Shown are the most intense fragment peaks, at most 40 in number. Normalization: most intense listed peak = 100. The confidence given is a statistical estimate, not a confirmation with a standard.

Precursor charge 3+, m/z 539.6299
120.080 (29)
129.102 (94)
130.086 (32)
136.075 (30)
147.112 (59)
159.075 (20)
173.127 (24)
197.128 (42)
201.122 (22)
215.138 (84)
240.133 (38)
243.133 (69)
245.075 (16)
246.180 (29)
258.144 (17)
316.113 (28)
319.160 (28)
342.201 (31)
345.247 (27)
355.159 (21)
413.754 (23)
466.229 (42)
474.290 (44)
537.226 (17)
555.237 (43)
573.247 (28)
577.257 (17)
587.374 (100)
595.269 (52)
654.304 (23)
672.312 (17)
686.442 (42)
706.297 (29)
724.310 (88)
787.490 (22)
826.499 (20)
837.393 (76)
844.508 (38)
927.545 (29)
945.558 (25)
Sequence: EKDEAVTGTVIEVVK
Estimated confidence: firm, 99%
Lower-ranked matches: none found
Calculated mass: 1615.8669 Da | Precursor mass error: +0.6 ppm | Explained intensity: 70% | Observed mass: 1615.868 Da
Interpreted peaks:
  147.11 y1
  246.18 y2
  345.25 y3
  173.13 y3(2+)
  474.29 y4
  587.37 y5
  686.44 y6
  787.49 y7
  844.51 y8
  945.56 y9
  258.14 b2
  573.25 b5
  672.31 b6
  129.10 y1-18
  130.09 y1-17
  826.50 y8-18
  413.75 y8-18(2+)
  927.55 y9-18
  240.13 b2-18
  355.16 b3-18
  555.24 b5-18
  654.30 b6-18
  159.08 int(TG)
  201.12 int(VT)
  215.14 int(IE-28)
  243.13 int(IE)
  245.08 int(DE)
  316.11 int(DEA)
  342.20 int(VIE)

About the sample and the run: Sample details: organism: Homo sapiens; material: dental calculus (archaeological). The protease here was trypsin. MS/MS on Q Exactive Plus, fragmentation by HCD.